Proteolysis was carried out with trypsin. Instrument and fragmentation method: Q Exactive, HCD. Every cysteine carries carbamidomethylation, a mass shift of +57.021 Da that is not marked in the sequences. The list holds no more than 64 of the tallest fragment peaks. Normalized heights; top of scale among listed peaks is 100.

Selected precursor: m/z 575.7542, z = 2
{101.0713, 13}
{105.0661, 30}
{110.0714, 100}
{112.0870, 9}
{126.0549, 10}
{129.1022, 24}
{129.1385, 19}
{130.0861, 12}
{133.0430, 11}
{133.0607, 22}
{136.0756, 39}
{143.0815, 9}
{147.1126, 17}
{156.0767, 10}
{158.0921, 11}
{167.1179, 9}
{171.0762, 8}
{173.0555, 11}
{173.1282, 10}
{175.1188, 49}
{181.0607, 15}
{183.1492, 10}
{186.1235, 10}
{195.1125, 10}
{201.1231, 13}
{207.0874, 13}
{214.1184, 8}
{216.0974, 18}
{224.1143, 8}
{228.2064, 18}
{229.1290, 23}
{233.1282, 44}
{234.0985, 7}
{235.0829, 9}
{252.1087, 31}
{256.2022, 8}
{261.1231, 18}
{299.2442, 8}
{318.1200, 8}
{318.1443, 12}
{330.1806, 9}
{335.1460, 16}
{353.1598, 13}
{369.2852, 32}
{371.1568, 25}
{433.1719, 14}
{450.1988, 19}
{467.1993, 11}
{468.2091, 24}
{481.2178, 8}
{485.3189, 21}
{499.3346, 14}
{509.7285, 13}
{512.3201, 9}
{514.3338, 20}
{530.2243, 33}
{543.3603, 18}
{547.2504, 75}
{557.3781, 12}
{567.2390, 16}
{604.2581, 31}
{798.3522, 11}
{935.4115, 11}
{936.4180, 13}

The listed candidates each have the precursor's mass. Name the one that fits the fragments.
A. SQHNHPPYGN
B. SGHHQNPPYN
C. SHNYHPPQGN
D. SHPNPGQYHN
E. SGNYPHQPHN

A (SQHNHPPYGN).

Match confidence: high
Assigned peaks: y1 133.06, y4 450.20, y5 547.25, y8 935.41, y8++ 468.21, b2 216.10, b3 353.16, b4 467.20, b5 604.26, b8++ 481.22, b9++ 509.73, y2-NH3 173.06, y4-NH3 433.17, y5-NH3 530.22, b3-H2O 335.15, precursor-NH3++ 567.24, int. PP-CO 167.12, int. PP 195.11, int. HN-CO 224.11, int. PY-CO 233.13, int. HN 252.11, int. PY 261.12, int. PYG 318.14, immonium Q 101.07, immonium H 110.07, immonium Y 136.08, y8 iso1 936.42